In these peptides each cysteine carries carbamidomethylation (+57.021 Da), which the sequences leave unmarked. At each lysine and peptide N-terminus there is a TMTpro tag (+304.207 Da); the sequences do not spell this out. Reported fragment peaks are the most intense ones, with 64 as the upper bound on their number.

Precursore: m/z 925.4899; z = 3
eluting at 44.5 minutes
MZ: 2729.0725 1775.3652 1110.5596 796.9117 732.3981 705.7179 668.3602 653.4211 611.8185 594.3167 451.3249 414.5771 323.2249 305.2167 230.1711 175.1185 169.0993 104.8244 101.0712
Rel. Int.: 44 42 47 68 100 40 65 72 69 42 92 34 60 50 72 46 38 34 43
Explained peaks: 451.3249 y1 +K | 653.4211 y3 +TT | 611.8185 b7^2+ | 668.3602 b8^2+ +L | 732.3981 b9^2+ +Q | 796.9117 b10^2+ +E | 101.0712 imm Q | 305.2167 whole tag
Peptide call: MRDCELLLQECIQQTTK
Certainty: 0.90
Modified residues: only the fixed ones | Monoisotopic mass: 2773.4422 Da | Mass error: +2.0 ppm | Matched intensity: 53% | Bond coverage: 6 of 16 | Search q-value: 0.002 | From protein: SEC14-like protein 2 (Sec14l2, Q99J08) | Location: 125-141 | Measured neutral mass: 2773.448 Da

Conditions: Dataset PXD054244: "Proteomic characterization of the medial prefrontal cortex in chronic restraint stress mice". The sample analysed here came from Mus musculus. Sample conditions: material: medial prefrontal cortex. Proteolytic enzyme: trypsin. The mass spectrometer used for acquisition was Orbitrap Fusion Lumos.